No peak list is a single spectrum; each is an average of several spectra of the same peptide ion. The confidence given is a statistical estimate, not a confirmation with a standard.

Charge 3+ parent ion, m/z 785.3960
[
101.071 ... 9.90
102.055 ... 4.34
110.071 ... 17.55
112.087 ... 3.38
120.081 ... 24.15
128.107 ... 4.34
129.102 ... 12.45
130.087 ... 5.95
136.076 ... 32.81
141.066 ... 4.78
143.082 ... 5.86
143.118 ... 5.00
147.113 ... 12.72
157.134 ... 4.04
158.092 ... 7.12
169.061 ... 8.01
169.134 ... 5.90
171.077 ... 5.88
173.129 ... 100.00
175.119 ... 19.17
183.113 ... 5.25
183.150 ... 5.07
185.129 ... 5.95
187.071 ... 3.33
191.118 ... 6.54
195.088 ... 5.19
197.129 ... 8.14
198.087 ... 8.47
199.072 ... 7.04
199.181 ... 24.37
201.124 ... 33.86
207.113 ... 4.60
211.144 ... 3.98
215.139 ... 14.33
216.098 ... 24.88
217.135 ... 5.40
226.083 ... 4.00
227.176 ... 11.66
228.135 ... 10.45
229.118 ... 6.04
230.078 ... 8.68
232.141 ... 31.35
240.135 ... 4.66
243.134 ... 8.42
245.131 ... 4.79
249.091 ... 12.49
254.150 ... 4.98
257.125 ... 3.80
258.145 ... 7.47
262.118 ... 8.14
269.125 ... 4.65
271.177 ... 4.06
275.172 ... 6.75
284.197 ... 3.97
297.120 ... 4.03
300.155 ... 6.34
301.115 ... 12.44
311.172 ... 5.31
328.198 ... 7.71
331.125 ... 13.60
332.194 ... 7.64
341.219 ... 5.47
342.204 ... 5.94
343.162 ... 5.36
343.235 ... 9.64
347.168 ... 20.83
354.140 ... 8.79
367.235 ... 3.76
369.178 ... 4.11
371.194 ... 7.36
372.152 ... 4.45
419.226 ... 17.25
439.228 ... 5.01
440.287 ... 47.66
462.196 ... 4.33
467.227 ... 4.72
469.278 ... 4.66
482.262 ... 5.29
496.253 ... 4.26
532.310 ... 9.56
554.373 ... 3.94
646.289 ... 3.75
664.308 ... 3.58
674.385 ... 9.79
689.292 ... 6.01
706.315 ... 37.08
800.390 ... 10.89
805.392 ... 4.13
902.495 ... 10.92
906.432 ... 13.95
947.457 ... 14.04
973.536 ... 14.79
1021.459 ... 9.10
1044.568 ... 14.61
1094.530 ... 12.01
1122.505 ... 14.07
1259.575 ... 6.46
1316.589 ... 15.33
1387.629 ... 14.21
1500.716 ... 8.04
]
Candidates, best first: {"SIGQGAGGLLLAGHTDTVPFDDGR": "near certain"}
Monoisotopic mass: 2353.1662 Da
Source protein: Acetylornithine deacetylase (argE, P23908)
Marked peaks:
101.071 immonium Q
110.071 immonium H
112.087 immonium R-NH3
120.081 immonium F
158.092 y1-NH3+
173.129 a2+
175.119 y1+
183.113 b2-H2O+
201.124 b2+
228.135 int(GGL)
232.141 y2+
240.135 b3-H2O+
257.125 int(QGA)
258.145 b3+
284.197 int(GLL)
341.219 int(GGLL)
347.168 y3+
354.140 int(HTD)
369.178 b4-NH3+
462.196 y4+
496.253 b6-H2O+
689.292 y6-NH3+
706.315 y6+
805.392 y7+
906.432 y8+
1021.459 y9+
1122.505 y10+
1259.575 y11+
1316.589 y12+
1387.629 y13+
1500.716 y14+

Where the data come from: Origin (species): Escherichia coli. Acquired with HCD fragmentation.